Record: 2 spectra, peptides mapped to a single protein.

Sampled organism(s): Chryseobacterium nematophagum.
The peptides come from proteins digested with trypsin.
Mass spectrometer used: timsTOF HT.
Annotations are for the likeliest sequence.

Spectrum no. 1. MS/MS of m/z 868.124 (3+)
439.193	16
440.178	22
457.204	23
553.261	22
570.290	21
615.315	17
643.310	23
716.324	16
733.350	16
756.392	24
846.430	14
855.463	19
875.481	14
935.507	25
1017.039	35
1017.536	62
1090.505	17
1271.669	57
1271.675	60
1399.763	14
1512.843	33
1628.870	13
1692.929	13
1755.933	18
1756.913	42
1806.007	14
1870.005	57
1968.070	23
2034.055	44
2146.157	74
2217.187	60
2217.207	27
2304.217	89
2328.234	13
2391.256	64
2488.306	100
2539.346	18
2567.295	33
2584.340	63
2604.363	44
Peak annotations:
y5 643.310
y6 756.392
y7 855.463
y11 1271.669
y12 1399.763
y13 1512.843
y15 1756.913
y16 1870.005
y16++ 935.507
y17++ 1017.039
y18 2146.157
y19 2217.187
y20 2304.217
y21 2391.256
y22 2488.306
b5 457.204
b6 570.290
b7 733.350
b8 846.430
b10 1090.505
y15-CH4SO 1692.929
y16-CH4SO 1806.007
b5-H2O 439.193
b5-NH3 440.178
b6-NH3 553.261
b7-NH3 716.324
y17++ iso1 1017.536
Peptide matches: {"NPSSALYLEDLKPGVYVITFTM(ox)K": 0.99}

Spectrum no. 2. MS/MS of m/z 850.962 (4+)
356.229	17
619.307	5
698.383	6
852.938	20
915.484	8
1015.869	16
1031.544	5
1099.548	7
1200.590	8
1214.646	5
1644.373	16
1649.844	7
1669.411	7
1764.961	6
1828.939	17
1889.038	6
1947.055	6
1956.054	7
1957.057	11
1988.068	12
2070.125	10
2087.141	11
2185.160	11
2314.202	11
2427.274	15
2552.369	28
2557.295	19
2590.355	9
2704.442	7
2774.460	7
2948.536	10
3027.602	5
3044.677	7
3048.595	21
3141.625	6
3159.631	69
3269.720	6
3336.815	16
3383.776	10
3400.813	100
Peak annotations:
y9 1099.548
y10 1200.590
y16 1828.939
y17 1957.057
y18 2070.125
y19 2185.160
y20 2314.202
y21 2427.274
y22 2590.355
y24 2774.460
y26 2948.536
y27+++ 1015.869
y28 3159.631
y29++ 1644.373
b3 356.229
b7 698.383
b28 3141.625
y16-CH4SO 1764.961
y27-H2O 3027.602
y29-H2O 3269.720
precursor 3400.813
internal PSSALY 619.307
Peptide matches: {"IKNPSSALYLEDLKPGVYVITFTM(ox)KDNSIK": 0.99}

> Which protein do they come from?
T9SS C-terminal target domain-containing protein (D1632_04235, A0A3M7LEM2).

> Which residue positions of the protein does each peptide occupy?
IKNPSSALYLEDLKPGVYVITFTMKDNSIK (286-315), NPSSALYLEDLKPGVYVITFTMK (288-310).

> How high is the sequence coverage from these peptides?
30 of its 322 residues (9%).